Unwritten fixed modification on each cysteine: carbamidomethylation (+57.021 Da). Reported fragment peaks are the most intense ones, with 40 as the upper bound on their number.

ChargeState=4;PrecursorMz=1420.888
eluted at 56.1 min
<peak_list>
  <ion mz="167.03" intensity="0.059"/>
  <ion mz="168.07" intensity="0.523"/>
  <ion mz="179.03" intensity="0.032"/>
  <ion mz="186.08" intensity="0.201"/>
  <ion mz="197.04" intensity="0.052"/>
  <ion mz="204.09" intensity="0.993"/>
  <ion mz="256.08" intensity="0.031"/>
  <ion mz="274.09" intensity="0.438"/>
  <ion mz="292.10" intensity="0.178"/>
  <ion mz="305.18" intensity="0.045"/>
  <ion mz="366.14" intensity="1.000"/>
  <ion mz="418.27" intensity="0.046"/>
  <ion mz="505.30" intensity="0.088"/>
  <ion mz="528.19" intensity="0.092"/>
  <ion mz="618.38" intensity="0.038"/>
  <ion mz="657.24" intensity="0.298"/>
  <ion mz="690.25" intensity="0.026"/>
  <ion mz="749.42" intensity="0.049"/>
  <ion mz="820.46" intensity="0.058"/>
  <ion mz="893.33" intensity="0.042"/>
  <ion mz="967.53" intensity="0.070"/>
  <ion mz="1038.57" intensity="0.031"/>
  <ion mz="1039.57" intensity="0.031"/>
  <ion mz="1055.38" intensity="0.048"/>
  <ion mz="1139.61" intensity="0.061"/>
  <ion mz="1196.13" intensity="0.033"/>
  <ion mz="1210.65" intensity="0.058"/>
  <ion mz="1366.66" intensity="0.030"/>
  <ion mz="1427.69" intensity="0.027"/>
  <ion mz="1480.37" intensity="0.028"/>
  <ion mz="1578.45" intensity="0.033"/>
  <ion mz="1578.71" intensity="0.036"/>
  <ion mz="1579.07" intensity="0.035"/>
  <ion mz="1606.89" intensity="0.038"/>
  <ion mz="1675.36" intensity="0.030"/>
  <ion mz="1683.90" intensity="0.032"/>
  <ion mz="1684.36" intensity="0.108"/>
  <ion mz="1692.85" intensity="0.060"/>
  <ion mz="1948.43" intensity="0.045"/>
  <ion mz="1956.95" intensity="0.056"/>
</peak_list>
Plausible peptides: no confident match
Measured neutral mass: 5679.523 Da

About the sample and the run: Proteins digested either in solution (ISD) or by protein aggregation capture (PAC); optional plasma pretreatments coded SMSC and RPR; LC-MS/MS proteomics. Conditions of this sample: material: plasma. Proteolysis was carried out with trypsin. Fragmentation = HCD.